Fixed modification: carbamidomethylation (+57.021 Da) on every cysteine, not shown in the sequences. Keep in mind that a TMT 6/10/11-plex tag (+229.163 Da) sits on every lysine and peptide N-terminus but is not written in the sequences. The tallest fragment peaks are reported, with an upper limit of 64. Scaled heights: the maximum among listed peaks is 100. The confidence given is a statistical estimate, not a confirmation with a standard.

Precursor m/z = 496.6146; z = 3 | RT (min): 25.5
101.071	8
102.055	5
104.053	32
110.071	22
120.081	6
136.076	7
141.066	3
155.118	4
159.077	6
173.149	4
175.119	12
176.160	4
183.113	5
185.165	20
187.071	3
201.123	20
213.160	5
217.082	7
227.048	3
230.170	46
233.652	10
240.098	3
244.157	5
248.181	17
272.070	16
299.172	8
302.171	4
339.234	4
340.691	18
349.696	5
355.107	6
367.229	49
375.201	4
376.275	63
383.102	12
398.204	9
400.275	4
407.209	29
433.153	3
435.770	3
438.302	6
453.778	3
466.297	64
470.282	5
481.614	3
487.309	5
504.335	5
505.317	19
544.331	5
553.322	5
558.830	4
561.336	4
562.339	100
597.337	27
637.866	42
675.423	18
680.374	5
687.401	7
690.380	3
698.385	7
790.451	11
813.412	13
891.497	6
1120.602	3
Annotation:
m/z 376.275: y1 +K
m/z 505.317: y2 +E
m/z 562.339: y3 +G
m/z 675.423: y4 +L
m/z 790.451: y5 +N[Deamidated]
m/z 891.497: y6 +T
m/z 367.229: b1 +H
m/z 466.297: b2 +V
m/z 233.652: b2++
m/z 597.337: b3 +M
m/z 299.172: b3++
m/z 698.385: b4 +T
m/z 349.696: b4++
m/z 813.412: b5 +N[Deamidated]
m/z 407.209: b5++
m/z 487.309: y2-H2O
m/z 244.157: y2-H2O++
m/z 544.331: y3-H2O
m/z 680.374: b4-H2O
m/z 340.691: b4-H2O++
m/z 398.204: b5-H2O++
m/z 339.234: a1
m/z 438.302: a2
m/z 159.077: internal GE-CO
m/z 187.071: internal GE
m/z 217.082: internal TN[Deamidated]
m/z 102.055: imm. E
m/z 104.053: imm. M
m/z 110.071: imm. H
m/z 230.170: intact tag
Proposed peptide: HVMTN[Deamidated]LGEK (prob. 0.99)
Modified residues: deamidation on N5 | Molecular formula: C59[13C]8H112N14[15N]2O19S | Precursor mass error: +0.0 ppm | Share of listed intensity explained: 70% | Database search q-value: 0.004 | Protein match: Calmodulin (A0A075F404) | Residues: 108-116 | Observed mass: 1486.822 Da | Order taken from the database: none

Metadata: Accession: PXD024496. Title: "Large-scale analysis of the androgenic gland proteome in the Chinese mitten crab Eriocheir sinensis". organism=Eriocheir sinensis. Proteome profiling of the androgenic gland of the Chinese mitten crab, part of a genome project that combined multiple omics to study sexual development. Androgenic gland samples from three crabs were analysed with no experimental groups. Androgenic glands ground in liquid nitrogen, sonicated in lysis buffer, proteins digested; peptides likely fractionated and analysed by LC-MS/MS on a Q Exactive HF. The sample: material: androgenic gland. Proteins were cut into peptides with trypsin. Fragmentation was carried out by HCD, with Q Exactive HF as the instrument.